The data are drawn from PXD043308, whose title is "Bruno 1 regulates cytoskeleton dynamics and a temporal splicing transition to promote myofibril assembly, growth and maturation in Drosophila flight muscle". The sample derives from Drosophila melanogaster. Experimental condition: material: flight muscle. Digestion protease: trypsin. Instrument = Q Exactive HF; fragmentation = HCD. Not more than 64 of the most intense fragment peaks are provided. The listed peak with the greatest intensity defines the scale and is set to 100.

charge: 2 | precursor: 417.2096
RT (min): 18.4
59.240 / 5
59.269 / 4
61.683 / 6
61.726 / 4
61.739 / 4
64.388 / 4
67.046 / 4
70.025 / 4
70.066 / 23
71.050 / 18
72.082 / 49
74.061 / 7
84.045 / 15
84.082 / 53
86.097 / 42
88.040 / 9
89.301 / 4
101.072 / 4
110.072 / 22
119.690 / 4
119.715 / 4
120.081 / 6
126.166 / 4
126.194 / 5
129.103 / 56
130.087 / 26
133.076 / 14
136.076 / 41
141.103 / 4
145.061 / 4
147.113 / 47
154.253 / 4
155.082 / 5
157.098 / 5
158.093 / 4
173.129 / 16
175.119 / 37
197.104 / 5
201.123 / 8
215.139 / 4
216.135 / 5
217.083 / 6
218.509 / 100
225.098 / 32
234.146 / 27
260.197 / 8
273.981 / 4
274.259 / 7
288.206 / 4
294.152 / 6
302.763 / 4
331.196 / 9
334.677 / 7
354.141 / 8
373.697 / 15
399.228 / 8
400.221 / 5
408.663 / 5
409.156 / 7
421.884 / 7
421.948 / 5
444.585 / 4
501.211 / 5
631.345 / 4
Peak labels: 72.082 V immonium, 84.045 E-H2O immonium, 84.082 K-NH3 immonium, 110.072 H immonium, 120.081 F immonium, 129.103 y1-H2O, 130.087 y1-NH3, 147.113 y1, 197.104 a2, 216.135 y2-H2O, 225.098 b2, 234.146 y2, 354.141 b3, 373.697 y6^2+, 501.211 b4
Candidates:
1. SHEFVSK (prob. 99%)
Precursor error: -3.9 ppm | Matched intensity: 42% | Backbone bonds with an ion: 6 of 6 | Order taken from the database: none